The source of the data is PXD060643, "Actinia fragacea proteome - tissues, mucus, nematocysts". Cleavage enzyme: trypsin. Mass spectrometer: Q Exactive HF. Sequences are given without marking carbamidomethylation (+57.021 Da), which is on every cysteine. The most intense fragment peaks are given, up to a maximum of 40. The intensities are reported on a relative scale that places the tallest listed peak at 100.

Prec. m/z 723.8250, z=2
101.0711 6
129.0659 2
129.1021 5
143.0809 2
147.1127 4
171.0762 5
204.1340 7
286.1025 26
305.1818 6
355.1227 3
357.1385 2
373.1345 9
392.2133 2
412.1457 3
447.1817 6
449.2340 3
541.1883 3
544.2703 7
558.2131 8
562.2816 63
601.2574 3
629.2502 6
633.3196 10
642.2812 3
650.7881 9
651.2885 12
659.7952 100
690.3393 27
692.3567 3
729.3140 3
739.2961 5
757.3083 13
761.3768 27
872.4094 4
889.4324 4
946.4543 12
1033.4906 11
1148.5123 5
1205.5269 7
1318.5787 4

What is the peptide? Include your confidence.
GAP(ox)GDSGQAGAP(ox)GSTGK (confidence 0.90)

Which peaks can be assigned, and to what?
y1 147.1127 | y2 204.1340 | y3 305.1818 | y4 392.2133 | y5 449.2340 | y6 562.2816 | y7 633.3196 | y8 690.3393 | y9 761.3768 | y10 889.4324 | y11 946.4543 | y12 1033.4906 | y13 1148.5123 | y14 1205.5269 | y15 1318.5787 | y15^2 659.7952 | b2 129.0659 | b7 558.2131 | b9 757.3083 | y1-18 129.1021 | y6-18 544.2703 | y10-17 872.4094 | y15-18^2 650.7881 | y15-17^2 651.2885 | b9-18 739.2961 | a2 101.0711 | a9 729.3140 | internal-P(ox)G-28 143.0809 | internal-P(ox)G 171.0762 | internal-P(ox)GD 286.1025 | internal-AP(ox)GD 357.1385 | internal-P(ox)GDS 373.1345

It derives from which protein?
Collagen alpha-1(I) chain-like (LOC116295454, A0A6P8I2P7, Actinia tenebrosa), residues 612 to 628.